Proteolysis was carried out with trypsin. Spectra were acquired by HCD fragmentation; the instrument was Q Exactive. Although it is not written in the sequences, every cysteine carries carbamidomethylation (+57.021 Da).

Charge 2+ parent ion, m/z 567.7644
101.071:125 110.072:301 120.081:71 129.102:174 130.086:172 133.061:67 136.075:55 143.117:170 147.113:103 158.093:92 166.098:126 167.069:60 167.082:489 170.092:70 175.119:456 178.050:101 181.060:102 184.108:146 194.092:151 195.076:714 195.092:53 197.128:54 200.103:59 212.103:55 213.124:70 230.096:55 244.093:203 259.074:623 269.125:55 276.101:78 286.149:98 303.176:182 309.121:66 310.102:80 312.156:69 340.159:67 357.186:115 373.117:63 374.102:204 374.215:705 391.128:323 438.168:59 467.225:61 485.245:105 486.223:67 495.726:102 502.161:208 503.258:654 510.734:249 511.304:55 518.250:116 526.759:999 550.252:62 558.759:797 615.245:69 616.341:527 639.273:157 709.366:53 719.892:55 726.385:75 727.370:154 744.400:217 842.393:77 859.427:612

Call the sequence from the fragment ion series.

The precursor is at m/z 567.7644, its charge is 2+, and its neutral mass is 1133.514 Da.

y ladder, starting at 19.018 for water plus a proton, read from the C-terminus:
y1 175.119: +156.101 = R
y2 303.176: +128.057 = Q
y3 374.215: +71.039 = A
y4 503.258: +129.043 = E
y5 616.341: +113.083 = L/I
y6 744.400: +128.059 = Q
y7 859.427: +115.027 = D
Between the last y ion and the whole peptide (MH+): 275.09 = a gap that could be M(+15.99) + Q

b series read N-terminus first; origin at a proton (1.007):
b2 276.101: +275.094 = a gap that could be M(+15.99) + Q
b3 391.128: +115.027 = D

From these steps alone: <gap 275.094>DQLEAQR. Leu and Ile weigh the same, so both are written L.

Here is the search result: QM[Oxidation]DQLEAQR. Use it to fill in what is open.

275.094 Da is QM[Oxidation], whose residues add up to 275.094.
Peptide mass: 1133.514 Da (calculated).

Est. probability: 0.99
Annotation: a1 at 101.071, y1-NH3 at 158.093, y1 at 175.119, int(AQ) at 200.103, b2-CH4SO at 212.103, int(DQ) at 244.093, b2-NH3 at 259.074, b2 at 276.101, y2-NH3 at 286.149, y2 at 303.176, y3-NH3 at 357.186, b3-H2O at 373.117, b3-NH3 at 374.102, y3 at 374.215, b3 at 391.128, y4-H2O at 485.245, int(DQLE) at 486.223, b4-NH3 at 502.161, y4 at 503.258, precursor-H2O++ at 558.759, b5-NH3 at 615.245, y5 at 616.341, y6-H2O at 726.385, y6-NH3 at 727.370, y6 at 744.400, y7-NH3 at 842.393, y7 at 859.427